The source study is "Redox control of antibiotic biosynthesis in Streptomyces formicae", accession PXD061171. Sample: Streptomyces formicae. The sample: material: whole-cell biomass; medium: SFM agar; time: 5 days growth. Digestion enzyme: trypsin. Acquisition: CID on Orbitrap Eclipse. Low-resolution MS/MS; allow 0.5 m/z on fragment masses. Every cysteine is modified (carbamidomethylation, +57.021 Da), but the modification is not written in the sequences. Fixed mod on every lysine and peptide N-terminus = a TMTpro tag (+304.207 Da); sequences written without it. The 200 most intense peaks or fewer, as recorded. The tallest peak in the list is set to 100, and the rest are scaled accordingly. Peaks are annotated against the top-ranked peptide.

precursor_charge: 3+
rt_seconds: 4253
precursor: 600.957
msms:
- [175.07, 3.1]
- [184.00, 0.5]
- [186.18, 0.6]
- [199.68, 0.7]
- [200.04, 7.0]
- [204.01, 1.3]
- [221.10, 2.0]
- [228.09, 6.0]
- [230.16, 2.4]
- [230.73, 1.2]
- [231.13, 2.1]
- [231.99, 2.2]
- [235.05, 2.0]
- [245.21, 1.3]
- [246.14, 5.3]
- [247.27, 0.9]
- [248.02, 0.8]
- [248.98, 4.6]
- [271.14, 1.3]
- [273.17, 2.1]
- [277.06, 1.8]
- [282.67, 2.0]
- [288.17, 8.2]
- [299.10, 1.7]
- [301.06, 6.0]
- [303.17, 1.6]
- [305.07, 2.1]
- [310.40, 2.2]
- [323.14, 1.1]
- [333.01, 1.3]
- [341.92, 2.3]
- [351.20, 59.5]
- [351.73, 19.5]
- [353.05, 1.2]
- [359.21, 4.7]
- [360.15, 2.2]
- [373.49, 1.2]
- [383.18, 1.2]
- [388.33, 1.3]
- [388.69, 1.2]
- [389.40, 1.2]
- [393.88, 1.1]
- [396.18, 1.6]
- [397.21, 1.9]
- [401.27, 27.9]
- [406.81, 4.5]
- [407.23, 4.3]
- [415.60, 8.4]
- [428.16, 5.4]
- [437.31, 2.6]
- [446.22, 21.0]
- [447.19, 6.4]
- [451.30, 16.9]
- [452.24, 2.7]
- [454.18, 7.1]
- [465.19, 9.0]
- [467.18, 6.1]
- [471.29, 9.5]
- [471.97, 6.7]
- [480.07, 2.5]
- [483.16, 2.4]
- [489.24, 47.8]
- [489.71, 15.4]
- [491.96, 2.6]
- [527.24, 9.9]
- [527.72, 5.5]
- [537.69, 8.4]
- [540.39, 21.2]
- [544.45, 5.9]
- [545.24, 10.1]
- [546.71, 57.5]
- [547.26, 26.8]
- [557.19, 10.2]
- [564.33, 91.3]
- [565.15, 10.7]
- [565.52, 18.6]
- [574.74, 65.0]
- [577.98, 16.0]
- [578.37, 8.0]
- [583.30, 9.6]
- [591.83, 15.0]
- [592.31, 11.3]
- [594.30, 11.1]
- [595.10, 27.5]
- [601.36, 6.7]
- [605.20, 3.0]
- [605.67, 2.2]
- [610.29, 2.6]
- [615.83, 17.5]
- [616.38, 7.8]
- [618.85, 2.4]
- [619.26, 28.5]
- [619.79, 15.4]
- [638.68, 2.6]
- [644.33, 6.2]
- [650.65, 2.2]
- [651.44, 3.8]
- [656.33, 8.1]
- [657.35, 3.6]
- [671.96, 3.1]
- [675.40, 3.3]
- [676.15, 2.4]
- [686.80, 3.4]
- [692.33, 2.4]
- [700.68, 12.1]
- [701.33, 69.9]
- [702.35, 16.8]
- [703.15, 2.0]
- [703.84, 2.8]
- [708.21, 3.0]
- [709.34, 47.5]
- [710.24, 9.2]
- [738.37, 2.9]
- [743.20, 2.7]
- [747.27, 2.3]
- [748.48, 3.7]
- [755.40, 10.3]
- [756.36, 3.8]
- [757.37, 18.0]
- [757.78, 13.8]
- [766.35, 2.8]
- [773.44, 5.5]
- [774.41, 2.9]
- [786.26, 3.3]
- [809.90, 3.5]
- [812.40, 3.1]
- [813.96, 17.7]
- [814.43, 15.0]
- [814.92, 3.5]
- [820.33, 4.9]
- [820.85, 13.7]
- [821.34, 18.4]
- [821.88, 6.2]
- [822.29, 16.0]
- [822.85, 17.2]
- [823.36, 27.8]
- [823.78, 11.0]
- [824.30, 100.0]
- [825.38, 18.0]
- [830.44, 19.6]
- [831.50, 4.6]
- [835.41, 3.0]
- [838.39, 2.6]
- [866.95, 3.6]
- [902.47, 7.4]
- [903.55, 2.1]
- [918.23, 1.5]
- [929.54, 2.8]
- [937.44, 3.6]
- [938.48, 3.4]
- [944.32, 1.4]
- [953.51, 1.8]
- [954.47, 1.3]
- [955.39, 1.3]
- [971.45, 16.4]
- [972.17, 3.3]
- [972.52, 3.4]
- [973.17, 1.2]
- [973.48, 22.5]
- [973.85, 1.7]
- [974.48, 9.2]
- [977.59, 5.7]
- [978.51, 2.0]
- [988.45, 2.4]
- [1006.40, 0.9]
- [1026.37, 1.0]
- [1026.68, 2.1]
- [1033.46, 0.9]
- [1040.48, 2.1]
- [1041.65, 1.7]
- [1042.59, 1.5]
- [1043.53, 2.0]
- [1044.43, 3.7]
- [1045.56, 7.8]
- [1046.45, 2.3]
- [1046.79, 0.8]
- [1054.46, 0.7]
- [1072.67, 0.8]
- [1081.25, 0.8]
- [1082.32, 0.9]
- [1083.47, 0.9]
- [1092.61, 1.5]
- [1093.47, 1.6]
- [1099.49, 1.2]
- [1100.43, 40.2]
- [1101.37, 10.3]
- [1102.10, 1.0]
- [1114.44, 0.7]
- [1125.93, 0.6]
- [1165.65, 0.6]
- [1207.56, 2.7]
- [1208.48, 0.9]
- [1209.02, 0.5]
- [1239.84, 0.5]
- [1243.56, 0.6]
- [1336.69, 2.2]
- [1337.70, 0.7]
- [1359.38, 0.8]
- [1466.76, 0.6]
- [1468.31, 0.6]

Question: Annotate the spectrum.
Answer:
175.07 y1
288.17 y2
351.20 y5^2
401.27 y3
415.60 y6^2
437.31 a1
446.22 y10^3
465.19 b1
489.24 y7^2
546.71 y8^2
564.33 y4
565.15 y4+i
594.30 b2
595.10 precursor-18^3
619.26 b7^2
700.68 b8^2
709.34 b3
710.24 b3+i
757.37 b9^2
813.96 b10^2
824.30 b4
825.38 b4+i
830.44 y6
831.50 y6+i
971.45 b5
977.59 y7
978.51 y7+i
1100.43 b6
1101.37 b6+i
1207.56 y9
1208.48 y9+i
1336.69 y10
1337.70 y10+i

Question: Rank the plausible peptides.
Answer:
1. CEDDFEHYILR 99%

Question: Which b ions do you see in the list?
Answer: b1, b2, b3, b4, b5, b6, b7, b8, b9 and b10.

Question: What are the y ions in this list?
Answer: y1, y2, y3, y4, y5, y6, y7, y8, y9 and y10.

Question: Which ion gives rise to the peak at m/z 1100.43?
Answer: You are looking at b6 at m/z 1100.43, which corresponds to the first 6 residues (CEDDFE), charge 1+.

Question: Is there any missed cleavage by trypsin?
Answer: Count: 0.